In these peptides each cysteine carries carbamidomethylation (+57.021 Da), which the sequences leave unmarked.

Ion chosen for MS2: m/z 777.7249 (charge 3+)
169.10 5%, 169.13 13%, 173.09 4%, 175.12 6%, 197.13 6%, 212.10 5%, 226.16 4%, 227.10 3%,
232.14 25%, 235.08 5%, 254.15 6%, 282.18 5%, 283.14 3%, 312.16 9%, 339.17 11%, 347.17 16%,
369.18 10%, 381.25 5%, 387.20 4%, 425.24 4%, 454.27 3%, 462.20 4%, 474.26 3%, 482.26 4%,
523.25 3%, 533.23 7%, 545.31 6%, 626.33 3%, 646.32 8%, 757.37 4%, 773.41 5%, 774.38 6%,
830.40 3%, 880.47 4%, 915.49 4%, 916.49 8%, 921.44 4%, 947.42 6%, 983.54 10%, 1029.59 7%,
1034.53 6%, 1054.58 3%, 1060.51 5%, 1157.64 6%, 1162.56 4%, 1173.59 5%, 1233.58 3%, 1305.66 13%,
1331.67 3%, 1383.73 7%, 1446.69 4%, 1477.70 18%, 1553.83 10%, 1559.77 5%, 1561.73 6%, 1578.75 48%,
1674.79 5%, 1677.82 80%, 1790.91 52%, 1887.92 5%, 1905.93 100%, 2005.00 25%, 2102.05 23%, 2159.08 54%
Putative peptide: ATGPVDIVTGDRDLFQLADDGR, 99%
PTMs: none
Formula: C99H159N29O36
Monoisotopic mass: 2330.1503 Da
Mass error: +1.1 ppm
Explained intensity: 77%
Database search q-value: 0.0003
Source protein: 5'-3' exonuclease (ypcP, A0ABY3ZAI6)
Protein positions: 132-153
Organism: Streptomyces rimosus
Precursor neutral mass: 2330.153 Da
Residues whose order the peaks leave open: A1-T2, G10-D11, R12-D13
Assigned peaks: int(PV-CO) (169.13), b2 (173.09), y1 (175.12), int(PV) (197.13), b3-H2O (212.10), y2 (232.14), int(GPV) (254.15), int(PVD) (312.16), y3 (347.17), int(GPVD) (369.18), int(PVDI) (425.24), y4 (462.20), b6-H2O (523.25), y5 (533.23), y6 (646.32), y7 (774.38), y15-H2O²⁺ (830.40), y8 (921.44), y9 (1034.53), y11 (1305.66), y13 (1477.70), y14-NH3 (1561.73), y14 (1578.75), y15 (1677.82), y16 (1790.91), y17-H2O (1887.92), y17 (1905.93), y18 (2005.00), y19 (2102.05), y20 (2159.08)

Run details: Species: Streptomyces rimosus subsp. rimosus. Sample conditions: material: cells. The proteins underwent trypsin digestion. What were the spectra measured on? Q Exactive HF. Charge deconvolution was applied to those fragments whose charge was readable.